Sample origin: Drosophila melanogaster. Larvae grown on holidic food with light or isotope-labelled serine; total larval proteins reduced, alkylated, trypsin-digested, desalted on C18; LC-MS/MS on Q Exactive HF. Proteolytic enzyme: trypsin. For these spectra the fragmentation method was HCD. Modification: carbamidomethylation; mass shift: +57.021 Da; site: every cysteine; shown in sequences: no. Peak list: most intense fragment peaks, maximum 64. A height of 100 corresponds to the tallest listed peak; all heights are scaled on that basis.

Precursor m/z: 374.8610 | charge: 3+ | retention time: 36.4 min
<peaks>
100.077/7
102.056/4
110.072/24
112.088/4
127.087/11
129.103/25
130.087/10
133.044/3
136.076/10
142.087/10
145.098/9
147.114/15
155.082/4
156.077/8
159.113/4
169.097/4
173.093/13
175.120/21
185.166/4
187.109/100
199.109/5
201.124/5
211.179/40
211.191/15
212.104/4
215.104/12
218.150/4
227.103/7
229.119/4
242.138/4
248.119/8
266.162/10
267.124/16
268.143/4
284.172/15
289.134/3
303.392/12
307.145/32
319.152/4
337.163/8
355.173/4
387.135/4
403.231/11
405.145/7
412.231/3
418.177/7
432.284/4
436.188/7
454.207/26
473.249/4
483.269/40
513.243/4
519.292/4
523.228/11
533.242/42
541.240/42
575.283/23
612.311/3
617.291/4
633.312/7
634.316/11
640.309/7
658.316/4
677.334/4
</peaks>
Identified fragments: 147.114 [y1 +K]; 284.172 [y2 +H]; 412.231 [y3 +Q]; 483.269 [y4 +A]; 242.138 [y4^2+]; 268.143 [b2 +[-17.0265]-QR]; 454.207 [b4 +AD]; 541.240 [b5 +S]; 640.309 [b6 +V]; 129.103 [y1-H2O]; 130.087 [y1-NH3]; 266.162 [y2-H2O]; 523.228 [b5-H2O]; 513.243 [a5]; 612.311 [a6]; 337.163 [internal-AQH]; 110.072 [immonium H]; 112.088 [immonium R-NH3]
Proposed peptide: [-17.0265]-QRADSVAQHK
Confidence: confident
Calculated mass: 1121.5578 Da; Precursor error: +3.0 ppm; Explained intensity: 33%; Bond coverage: 7 of 9; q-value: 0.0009; Protein match: NADH dehydrogenase (Ubiquinone) 13 kDa B subunit (ND-13B, Q9VTB4); Protein positions: 54-63; Organism: Drosophila melanogaster